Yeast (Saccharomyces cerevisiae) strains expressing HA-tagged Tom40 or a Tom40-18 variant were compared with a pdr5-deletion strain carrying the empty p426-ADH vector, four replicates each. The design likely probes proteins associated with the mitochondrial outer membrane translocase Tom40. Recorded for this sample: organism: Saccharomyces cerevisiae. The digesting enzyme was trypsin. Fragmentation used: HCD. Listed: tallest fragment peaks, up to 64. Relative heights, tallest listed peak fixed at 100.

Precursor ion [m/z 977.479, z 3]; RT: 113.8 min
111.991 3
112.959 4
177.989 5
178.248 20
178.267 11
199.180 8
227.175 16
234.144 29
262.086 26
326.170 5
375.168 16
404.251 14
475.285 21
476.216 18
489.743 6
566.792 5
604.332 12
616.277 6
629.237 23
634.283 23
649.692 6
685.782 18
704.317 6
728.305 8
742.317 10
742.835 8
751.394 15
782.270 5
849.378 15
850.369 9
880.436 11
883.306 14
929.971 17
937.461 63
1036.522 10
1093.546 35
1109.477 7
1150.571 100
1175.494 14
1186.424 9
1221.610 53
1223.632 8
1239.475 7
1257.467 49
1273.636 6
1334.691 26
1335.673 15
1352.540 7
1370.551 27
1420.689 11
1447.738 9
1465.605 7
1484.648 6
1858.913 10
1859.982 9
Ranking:
1) NM[+15.9949]ITGTSQADC[+47.9847]AILIIAGGVGEFEAGISK - 0.40
Observed mass: 2929.415 Da
What each peak is: 199.180: int IL-CO, 227.175: int IL, 234.144: y_2, 262.086: b_2, 375.168: b_3, 404.251: y_4, 475.285: y_5, 476.216: b_4, 604.332: y_6, 616.277: b_6-H2O, 634.283: b_6, 751.394: y_7, 849.378: b_8, 880.436: y_8, 937.461: y_9, 1036.522: y_10, 1093.546: y_11, 1150.571: y_12, 1186.424: b_11, 1221.610: y_13, 1257.467: b_12, 1334.691: y_14, 1352.540: b_13-H2O, 1370.551: b_13